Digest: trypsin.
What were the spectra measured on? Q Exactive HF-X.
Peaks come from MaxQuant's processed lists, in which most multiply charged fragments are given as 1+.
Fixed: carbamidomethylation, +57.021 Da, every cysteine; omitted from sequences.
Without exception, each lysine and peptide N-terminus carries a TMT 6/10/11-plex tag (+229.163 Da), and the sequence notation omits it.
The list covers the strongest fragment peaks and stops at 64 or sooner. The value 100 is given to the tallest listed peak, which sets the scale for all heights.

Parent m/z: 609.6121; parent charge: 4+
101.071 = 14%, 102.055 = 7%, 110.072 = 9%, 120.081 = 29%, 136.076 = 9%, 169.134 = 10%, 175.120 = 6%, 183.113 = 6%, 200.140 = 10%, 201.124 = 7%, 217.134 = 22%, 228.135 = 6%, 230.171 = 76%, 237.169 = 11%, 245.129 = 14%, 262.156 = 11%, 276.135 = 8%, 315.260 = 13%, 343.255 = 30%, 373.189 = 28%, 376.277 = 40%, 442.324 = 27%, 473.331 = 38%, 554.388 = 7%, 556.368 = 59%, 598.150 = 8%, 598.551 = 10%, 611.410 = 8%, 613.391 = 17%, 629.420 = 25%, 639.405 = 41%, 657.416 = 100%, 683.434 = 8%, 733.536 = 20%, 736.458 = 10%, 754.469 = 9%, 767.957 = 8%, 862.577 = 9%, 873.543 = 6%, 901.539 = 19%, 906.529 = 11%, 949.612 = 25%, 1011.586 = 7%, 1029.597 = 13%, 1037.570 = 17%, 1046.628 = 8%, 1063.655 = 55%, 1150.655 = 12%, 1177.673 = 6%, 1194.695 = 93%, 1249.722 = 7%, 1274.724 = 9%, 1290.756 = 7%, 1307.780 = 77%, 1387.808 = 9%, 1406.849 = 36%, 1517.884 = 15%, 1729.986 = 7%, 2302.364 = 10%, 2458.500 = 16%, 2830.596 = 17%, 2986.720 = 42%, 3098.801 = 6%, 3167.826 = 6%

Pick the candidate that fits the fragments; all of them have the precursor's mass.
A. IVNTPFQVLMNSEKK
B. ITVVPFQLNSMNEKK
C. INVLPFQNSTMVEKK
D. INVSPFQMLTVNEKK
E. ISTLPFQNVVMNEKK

A (IVNTPFQVLMNSEKK).

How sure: confident, 99%
Identified fragments:
657.416	b4
1194.695	y6
1307.780	y7
230.171	whole tag
556.368	b3
1063.655	y5
639.405	b4-H2O
376.277	y1
1406.849	y8
343.255	b1
120.081	immonium F
373.189	int(PFQ)
442.324	b2
629.420	a4
949.612	y4
217.134	int(PF-CO)
733.536	y2
901.539	b6
1517.884	y9-NH3
245.129	int(PF)
101.071	immonium Q
315.260	a1
1029.597	b7
200.140	int(QV-CO)
736.458	b5-H2O
754.469	b5
862.577	y3
1046.628	y5-NH3
767.957	y9++
276.135	int(FQ)
1011.586	b7-H2O
102.055	immonium E
1290.756	y7-NH3
228.135	int(QV)
1177.673	y6-NH3
873.543	a6